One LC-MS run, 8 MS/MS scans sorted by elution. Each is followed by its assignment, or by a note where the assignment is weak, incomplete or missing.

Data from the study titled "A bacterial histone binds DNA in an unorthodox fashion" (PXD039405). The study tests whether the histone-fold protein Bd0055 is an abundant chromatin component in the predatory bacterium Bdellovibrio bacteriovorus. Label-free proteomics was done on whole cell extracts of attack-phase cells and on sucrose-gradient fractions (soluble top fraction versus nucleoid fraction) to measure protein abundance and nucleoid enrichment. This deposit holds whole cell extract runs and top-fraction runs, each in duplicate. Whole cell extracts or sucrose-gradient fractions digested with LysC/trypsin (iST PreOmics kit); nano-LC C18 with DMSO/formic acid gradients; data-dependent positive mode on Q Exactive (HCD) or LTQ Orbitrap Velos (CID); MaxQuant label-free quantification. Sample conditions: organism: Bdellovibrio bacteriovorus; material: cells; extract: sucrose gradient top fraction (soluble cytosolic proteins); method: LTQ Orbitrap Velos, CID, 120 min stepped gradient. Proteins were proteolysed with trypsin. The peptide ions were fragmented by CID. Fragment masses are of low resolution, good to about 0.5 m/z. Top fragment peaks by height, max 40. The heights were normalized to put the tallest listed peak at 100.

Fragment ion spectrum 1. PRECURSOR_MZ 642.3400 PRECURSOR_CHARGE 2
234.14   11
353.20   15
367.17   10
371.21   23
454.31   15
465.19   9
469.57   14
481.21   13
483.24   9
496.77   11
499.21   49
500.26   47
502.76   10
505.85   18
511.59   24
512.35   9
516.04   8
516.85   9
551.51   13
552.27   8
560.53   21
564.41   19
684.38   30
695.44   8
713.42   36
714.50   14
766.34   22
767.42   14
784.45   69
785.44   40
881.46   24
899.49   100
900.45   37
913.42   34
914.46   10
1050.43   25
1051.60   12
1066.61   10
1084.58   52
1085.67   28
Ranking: {"AQK[Carbamidomethyl]DALTGAHSK": "more likely than not, 75%"}
Observed mass: 1282.665 Da
Peak assignments: 234.14 [y2], 371.21 [y3], 499.21 [y5], 713.42 [y7], 784.45 [y8], 899.49 [y9], 1084.58 [y10], 684.38 [b6], 913.42 [b9], 1050.43 [b10], 353.20 [y3-H2O], 481.21 [y5-H2O], 695.44 [y7-H2O], 881.46 [y9-H2O], 1066.61 [y10-H2O], 367.17 [b3-H2O], 483.24 [b4-NH3], 714.50 [y7 13C], 900.45 [y9 13C], 914.46 [b9 13C], 1051.60 [b10 13C], 1085.67 [y10 13C]

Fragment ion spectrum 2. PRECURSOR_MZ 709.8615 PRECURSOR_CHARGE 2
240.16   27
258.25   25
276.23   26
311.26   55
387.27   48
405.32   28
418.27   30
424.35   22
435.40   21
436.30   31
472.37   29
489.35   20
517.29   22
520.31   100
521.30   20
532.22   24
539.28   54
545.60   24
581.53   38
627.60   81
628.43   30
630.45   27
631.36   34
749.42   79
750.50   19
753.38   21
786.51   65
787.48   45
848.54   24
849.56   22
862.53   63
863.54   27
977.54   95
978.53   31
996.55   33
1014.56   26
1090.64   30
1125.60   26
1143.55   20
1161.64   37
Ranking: {"EQALDITKN[Deamidated]EEK": "more likely than not, 80%", "EQALDLTKN[Deamidated]EEK": "less likely, 10%"}
These differ only by I and L, which have the same mass.
Observed mass: 1417.708 Da
Peak assignments for the leading candidate: 276.23 [y2], 405.32 [y3], 520.31 [y4], 749.42 [y6], 862.53 [y7], 977.54 [y8], 489.35 [y8^2+], 1090.64 [y9], 1161.64 [y10], 581.53 [y10^2+], 1014.56 [b9], 1143.55 [b10], 387.27 [y3-H2O], 630.45 [y5-H2O], 631.36 [y5-NH3], 240.16 [b2-H2O], 311.26 [b3-H2O], 424.35 [b4-H2O], 539.28 [b5-H2O], 753.38 [b7-H2O], 996.55 [b9-H2O], 1125.60 [b10-H2O], 258.25 [b2 or y2-H2O], 521.30 [y4 13C], 750.50 [y6 13C], 863.54 [y7 13C], 978.53 [y8 13C]

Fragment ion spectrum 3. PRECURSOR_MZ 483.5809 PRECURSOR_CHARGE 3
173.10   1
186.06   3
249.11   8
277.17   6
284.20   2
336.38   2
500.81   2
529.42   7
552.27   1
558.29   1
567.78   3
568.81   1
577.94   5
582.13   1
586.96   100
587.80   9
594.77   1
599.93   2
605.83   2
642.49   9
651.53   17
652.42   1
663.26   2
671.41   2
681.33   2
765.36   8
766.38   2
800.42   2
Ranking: {"FEN[Deamidated]GSIEIKPGEK": "almost certain, 98%"}
Modified residues: deamidation on N3; Explained intensity: 76%; Cleavages seen: 4 of 12; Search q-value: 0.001; Protein: Pyruvate kinase (B9G79_08650, A0A1Z3N867); Protein positions: 80-92; Observed mass: 1447.721 Da
Peak assignments: 671.41 [y6], 529.42 [y10^2+], 586.96 [y11^2+], 651.53 [y12^2+], 277.17 [b2], 577.94 [y11-H2O^2+], 642.49 [y12-H2O^2+], 249.11 [a2]

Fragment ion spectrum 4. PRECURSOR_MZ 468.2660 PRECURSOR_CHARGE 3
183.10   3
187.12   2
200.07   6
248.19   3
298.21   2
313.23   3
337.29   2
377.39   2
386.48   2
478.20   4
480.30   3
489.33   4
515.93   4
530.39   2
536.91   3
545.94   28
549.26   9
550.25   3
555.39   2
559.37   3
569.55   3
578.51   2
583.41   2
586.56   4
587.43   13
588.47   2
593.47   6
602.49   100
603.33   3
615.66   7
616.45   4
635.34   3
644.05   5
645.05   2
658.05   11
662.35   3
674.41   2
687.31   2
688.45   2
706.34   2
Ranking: {"AQLIEK[Carboxymethyl]IATETK": "more likely than not, 75%"}
Observed mass: 1401.776 Da
Peak assignments: 248.19 [y2], 478.20 [y4], 549.26 [y5], 662.35 [y6], 489.33 [y8^2+], 545.94 [y9^2+], 602.49 [y10^2+], 200.07 [b2], 313.23 [b3], 658.05 [y11-NH3^2+], 183.10 [b2-NH3], 550.25 [y5 13C]

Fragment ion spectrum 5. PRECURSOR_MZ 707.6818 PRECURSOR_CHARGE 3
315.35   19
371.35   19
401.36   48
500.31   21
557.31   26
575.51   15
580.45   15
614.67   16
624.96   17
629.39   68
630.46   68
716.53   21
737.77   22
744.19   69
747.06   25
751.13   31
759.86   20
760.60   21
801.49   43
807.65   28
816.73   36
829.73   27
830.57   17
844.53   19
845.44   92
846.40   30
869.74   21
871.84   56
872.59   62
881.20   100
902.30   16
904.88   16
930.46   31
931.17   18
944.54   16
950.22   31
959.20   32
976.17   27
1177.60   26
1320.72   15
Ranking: {"KVTLDVDYN[Deamidated]GAVTDPWGNR": "more likely than not, 80%"}
Observed mass: 2120.024 Da
Peak assignments: 629.39 [y5], 315.35 [y5^2+], 744.19 [y6], 845.44 [y7], 944.54 [y8], 557.31 [b5], 1177.60 [b11], 747.06 [b14^2+], 580.45 [b11-H2O^2+], 846.40 [y7 13C]

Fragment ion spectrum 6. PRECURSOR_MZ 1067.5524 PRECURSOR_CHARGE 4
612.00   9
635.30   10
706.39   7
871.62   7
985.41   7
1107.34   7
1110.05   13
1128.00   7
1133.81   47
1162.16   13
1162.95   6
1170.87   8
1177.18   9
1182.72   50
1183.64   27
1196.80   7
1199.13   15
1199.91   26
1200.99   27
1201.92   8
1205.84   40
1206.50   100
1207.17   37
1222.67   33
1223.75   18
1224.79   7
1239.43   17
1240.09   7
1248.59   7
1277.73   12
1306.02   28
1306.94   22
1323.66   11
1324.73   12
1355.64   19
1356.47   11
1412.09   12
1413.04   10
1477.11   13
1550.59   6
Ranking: {"FGFSNVAFANNFEIVNVGQLAK[Carbamidomethyl]FSGEVTPESLHAAGLISK": "less likely, 30%"}
Observed mass: 4266.180 Da
Peak assignments: 1222.67 [y12], 612.00 [y12^2+], 1323.66 [y13], 1170.87 [y22^2+], 1199.13 [y23^2+], 1248.59 [y24^2+], 1355.64 [y26^2+], 1412.09 [y27^2+], 1182.72 [y33^3+], 635.30 [b6-NH3], 706.39 [b7-NH3], 1277.73 [b23-H2O^2+], 1306.02 [y25^2+ or y37^3+], 1223.75 [y12 13C], 1324.73 [y13 13C]

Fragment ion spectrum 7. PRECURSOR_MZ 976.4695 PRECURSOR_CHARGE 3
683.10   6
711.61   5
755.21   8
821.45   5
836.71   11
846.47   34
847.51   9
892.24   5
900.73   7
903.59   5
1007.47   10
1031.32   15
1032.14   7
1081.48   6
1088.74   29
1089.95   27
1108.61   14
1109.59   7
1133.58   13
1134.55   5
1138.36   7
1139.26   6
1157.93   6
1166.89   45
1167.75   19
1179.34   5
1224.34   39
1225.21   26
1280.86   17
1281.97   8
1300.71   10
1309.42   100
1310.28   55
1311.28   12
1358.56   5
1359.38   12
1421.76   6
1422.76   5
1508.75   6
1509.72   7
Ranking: {"NPVGLN[Deamidated]GVDFIEYSGPDAHFFEQVFK": "more likely than not, 80%", "NPVGLNGVDFIEYSGPDAHFFEQ[Deamidated]VFK": "less likely, 15%"}
Too few site-determining ions to place the modification firmly.
Protein: 4-hydroxyphenylpyruvate dioxygenase (B9G79_01780, A0A1Z3N4I5); Protein positions: 8-33; Observed mass: 2926.387 Da
Peak assignments for the leading candidate: 1081.48 [y8], 683.10 [y11^2+], 1421.76 [y12], 711.61 [y12^2+], 1508.75 [y13], 755.21 [y13^2+], 836.71 [y14^2+], 1031.32 [y17^2+], 1088.74 [y18^2+], 1138.36 [y19^2+], 1166.89 [y20^2+], 1224.34 [y21^2+], 1280.86 [y22^2+], 1309.42 [y23^2+], 1358.56 [y24^2+], 1422.76 [y12 13C]

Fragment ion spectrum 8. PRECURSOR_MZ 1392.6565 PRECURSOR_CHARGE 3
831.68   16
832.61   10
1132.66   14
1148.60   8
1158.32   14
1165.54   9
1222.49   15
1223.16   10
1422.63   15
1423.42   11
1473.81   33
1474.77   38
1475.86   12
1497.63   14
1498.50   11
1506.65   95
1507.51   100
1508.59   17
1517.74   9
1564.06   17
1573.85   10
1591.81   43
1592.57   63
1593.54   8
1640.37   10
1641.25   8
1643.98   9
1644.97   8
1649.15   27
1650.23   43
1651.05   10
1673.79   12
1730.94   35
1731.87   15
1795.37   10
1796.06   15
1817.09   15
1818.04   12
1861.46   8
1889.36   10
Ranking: {"ANDTGEEYNGLPALATDENRLDATAVGGN[Deamidated]IWDSLEQGLGK": "more likely than not, 75%", "ANDTGEEYNGLPALATDEN[Deamidated]RLDATAVGGNIWDSLEQGLGK": "less likely, 5%"}
Too few site-determining ions to place the modification firmly.
Observed mass: 4174.948 Da
Peak assignments for the leading candidate: 831.68 [y8], 1132.66 [y10], 1474.77 [y14], 1573.85 [y15], 1817.09 [y18], 1158.32 [y22^2+], 1222.49 [y23^2+], 1422.63 [y27^2+], 1506.65 [y29^2+], 1591.81 [y31^2+], 1649.15 [y32^2+], 1795.37 [y34^2+], 832.61 [y8 13C], 1475.86 [y14 13C], 1818.04 [y18 13C]